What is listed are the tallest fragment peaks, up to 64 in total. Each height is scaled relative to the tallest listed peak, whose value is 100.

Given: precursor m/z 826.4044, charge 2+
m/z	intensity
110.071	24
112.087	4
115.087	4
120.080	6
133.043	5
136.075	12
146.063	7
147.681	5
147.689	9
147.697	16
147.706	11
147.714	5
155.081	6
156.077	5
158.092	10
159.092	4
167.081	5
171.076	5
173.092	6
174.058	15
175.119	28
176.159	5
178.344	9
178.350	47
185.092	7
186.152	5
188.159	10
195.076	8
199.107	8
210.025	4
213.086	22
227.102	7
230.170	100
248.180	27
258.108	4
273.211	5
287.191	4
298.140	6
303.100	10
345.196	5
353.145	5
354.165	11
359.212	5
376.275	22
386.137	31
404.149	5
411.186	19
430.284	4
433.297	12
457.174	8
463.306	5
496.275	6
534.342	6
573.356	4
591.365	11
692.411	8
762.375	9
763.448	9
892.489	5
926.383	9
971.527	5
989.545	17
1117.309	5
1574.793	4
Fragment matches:
* 376.28 = y1
* 433.30 = y2
* 534.34 = y3
* 591.37 = y4
* 692.41 = y5
* 763.45 = y6
* 892.49 = y7
* 989.55 = y8
* 174.06 = b1
* 303.10 = b2
* 404.15 = b3
* 573.36 = y4-H2O
* 971.53 = y8-H2O
* 386.14 = b3-H2O
* 457.17 = b4-H2O
* 146.06 = a1
* 298.14 = internal PEA
* 230.17 = intact tag
Best candidate: [Acetyl]-METASTPEATGTGK[TMT6plex]
How sure: 0.99
Chemical formula: C65[13C]4H115N16[15N]O27S
Share of listed intensity explained: 40%
Bonds covered: 11 of 13
Protein match: Partner of Y14 and mago (Pym1, Q8CHP5)
Species: Mus musculus
Observed mass: 1650.794 Da
Order not fixed by the main ion series: A4-T6

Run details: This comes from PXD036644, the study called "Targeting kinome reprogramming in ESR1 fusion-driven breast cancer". Species listed for the study: Homo sapiens and Mus musculus. Experimental condition: material: patient-derived xenograft tumor; clinical group: ER-positive breast cancer; fraction: 05. The proteins were cleaved with trypsin. Spectra were acquired by HCD fragmentation; the instrument was LTQ Orbitrap.